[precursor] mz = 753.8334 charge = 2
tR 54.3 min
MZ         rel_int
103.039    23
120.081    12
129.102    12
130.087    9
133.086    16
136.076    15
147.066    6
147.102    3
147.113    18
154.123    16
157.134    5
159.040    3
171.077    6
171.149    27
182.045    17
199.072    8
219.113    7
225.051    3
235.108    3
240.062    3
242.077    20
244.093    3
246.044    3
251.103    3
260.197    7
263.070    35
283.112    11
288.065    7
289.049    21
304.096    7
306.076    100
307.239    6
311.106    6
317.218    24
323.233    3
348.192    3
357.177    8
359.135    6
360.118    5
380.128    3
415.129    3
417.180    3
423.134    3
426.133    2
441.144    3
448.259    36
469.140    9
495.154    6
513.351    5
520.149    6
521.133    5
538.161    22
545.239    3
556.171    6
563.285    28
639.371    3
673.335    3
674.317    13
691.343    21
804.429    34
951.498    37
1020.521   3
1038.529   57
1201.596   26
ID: [+43.0058]-DM[+15.9949]YSFLQDMGLK
Reliability: 80%
Precursor neutral mass: 1505.652 Da
Matched peaks: 147.11 (y(1)); 260.20 (y(2)); 317.22 (y(3)); 448.26 (y(4)); 563.29 (y(5)); 691.34 (y(6)); 804.43 (y(7)); 951.50 (y(8)); 1038.53 (y(9)); 1201.60 (y(10)); 159.04 (b(1)); 306.08 (b(2)); 469.14 (b(3)); 556.17 (b(4)); 129.10 (y(1)-H2O); 130.09 (y(1)-NH3); 673.34 (y(6)-H2O); 674.32 (y(6)-NH3); 1020.52 (y(9)-H2O); 242.08 (b(2)-CH4SO); 288.07 (b(2)-H2O); 538.16 (b(4)-H2O); 441.14 (a(3)); 235.11 (internal-SF); 244.09 (internal-QD); 251.10 (internal-YS); 283.11 (internal-M[+15.9949]Y-CO); 304.10 (internal-DMG); 311.11 (internal-M[+15.9949]Y); 348.19 (internal-SFL); 357.18 (internal-LQD); 417.18 (internal-DMGL); 120.08 (imm. F); 136.08 (imm. Y)

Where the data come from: The sample was obtained from Mus musculus. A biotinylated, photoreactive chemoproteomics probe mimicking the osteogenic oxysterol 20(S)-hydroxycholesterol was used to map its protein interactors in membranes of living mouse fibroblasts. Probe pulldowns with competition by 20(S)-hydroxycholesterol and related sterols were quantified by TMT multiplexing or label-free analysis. Recorded for this sample: strain: NIH3T3; material: cell lysate; extract: biotinylated 20(S)-hydroxycholesterol probe pulldown. The enzyme used for digestion was trypsin. MS/MS fragmentation: HCD.